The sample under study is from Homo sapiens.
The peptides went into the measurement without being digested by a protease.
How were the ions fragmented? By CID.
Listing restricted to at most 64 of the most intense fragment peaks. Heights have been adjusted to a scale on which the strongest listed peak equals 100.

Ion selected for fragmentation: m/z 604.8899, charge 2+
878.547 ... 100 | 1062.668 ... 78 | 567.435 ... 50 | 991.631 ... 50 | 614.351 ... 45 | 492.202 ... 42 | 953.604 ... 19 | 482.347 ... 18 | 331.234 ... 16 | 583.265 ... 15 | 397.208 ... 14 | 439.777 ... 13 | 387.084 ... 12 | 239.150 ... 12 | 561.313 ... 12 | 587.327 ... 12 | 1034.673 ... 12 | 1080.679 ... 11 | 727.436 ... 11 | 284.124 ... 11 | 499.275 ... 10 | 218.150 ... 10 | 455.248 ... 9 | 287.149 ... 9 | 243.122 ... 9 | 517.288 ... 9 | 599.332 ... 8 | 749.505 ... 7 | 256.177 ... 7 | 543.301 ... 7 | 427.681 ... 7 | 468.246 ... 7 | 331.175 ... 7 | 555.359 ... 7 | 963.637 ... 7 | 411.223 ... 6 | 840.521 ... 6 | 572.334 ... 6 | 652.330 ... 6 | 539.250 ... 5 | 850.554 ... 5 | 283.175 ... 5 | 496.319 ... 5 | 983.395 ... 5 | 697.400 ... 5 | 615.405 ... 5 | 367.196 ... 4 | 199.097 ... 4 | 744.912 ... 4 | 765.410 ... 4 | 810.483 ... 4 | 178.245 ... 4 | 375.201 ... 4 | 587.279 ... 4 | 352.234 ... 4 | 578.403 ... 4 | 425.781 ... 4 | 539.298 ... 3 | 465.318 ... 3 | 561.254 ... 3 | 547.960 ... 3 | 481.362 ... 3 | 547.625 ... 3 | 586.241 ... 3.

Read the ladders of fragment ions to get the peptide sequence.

The precursor's neutral mass is 1207.765 Da, given m/z 604.8899 and charge 2+.

y ladder, starting at 19.018 for water plus a proton, read from the C-terminus:
y2 218.150: +199.132 = maybe A + K; order not shown
y3 331.234: +113.084 = L/I
y ion 614.351: +283.117 = maybe P + W; order not shown
y ion 727.436: +113.085 = L/I
y ion 840.521: +113.085 = L/I
y ion 953.604: +113.083 = L/I
Delta (MH+ - last y): 255.17 = maybe R + V; order not shown

b series (read from the N-terminus; start 1.007, a proton):
b2 256.177: +255.170 = maybe R + V; order not shown
b4 482.347: +226.170 = perhaps L/I + L/I
b ion 749.505: +267.158 = an open gap
b ion 878.547: +129.042 = E
b ion 991.631: +113.084 = L/I
b ion 1062.668: +71.037 = A
What remains between the final b ion and the whole peptide (MH+, less water)? 128.09 = K

Across the two ladders, b 749.505 to the complement of y 614.351: 154.08 = maybe G + P; order not shown

Sequence with mass gaps: <gap 255.170>LLL<gap 154.08>ELAK. L stands for leucine or isoleucine, which have the same mass.

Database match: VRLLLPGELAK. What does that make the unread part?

The gap of 255.170 is VR, calculated 255.170.
The gap of 154.08 is PG, calculated 154.074.
Calculated mass 1207.765 Da; observed 1207.765 Da.

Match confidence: high, 99%
Interpreted peaks:
* 218.150 = y2
* 239.150 = b2-NH3
* 256.177 = b2
* 284.124 = internal-PGE
* 331.234 = y3
* 352.234 = b3-NH3
* 397.208 = internal-LPGE
* 439.777 = b8^2
* 465.318 = b4-NH3
* 468.246 = internal-PGELA
* 482.347 = b4
* 496.319 = b9^2
* 555.359 = y10^2
* 578.403 = b5-NH3
* 614.351 = y6
* 727.436 = y7
* 749.505 = b7
* 840.521 = y8
* 850.554 = a8
* 878.547 = b8
* 953.604 = y9
* 963.637 = a9
* 991.631 = b9
* 1034.673 = a10
* 1062.668 = b10